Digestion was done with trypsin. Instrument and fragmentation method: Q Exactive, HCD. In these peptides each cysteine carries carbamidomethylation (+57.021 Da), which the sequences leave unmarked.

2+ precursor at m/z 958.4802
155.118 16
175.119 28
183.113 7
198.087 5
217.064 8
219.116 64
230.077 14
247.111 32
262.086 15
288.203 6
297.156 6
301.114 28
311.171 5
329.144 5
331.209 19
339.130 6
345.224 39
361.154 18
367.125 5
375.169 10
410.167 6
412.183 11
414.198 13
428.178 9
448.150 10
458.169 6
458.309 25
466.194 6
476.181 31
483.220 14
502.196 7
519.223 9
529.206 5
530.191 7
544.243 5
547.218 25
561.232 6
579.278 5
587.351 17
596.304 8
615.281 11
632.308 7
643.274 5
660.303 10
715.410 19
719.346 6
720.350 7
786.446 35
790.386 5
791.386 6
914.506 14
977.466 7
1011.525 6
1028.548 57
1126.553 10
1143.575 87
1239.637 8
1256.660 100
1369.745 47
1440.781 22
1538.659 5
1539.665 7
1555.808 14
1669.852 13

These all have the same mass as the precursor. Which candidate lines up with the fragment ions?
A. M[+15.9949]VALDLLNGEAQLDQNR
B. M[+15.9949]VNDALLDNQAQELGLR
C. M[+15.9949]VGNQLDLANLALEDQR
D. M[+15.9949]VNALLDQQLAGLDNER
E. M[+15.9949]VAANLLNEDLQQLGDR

M[+15.9949]VNDALLDNQAQELGLR, labeled B. Matched b and y ions: 4 for A, 20 for B, 3 for C, 6 for D and 3 for E.

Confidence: very high
Peaks accounted for: 1256.660 y11, 1143.575 y10, 219.116 a2, 1028.548 y9, 1369.745 y12, 345.224 y3, 786.446 y7, 247.111 b2, 476.181 b4, 175.119 y1, 301.114 internal NDA, 547.218 b5, 458.309 y4, 1440.781 y13, 715.410 y6, 361.154 b3, 587.351 y5, 914.506 y8, 230.077 internal ND, 1555.808 y14, 483.220 b5-CH4SO, 414.198 internal NDAL, 1669.852 y15, 412.183 b4-CH4SO, 1126.553 y10-NH3, 660.303 b6, 519.223 a5, 596.304 b6-CH4SO, 1239.637 y11-NH3, 183.113 b2-CH4SO, 530.191 b5-NH3, 632.308 a6, 297.156 b3-CH4SO, 458.169 b4-H2O, 288.203 y2, 1011.525 y9-NH3, 329.144 internal VND, 643.274 b6-NH3, 529.206 b5-H2O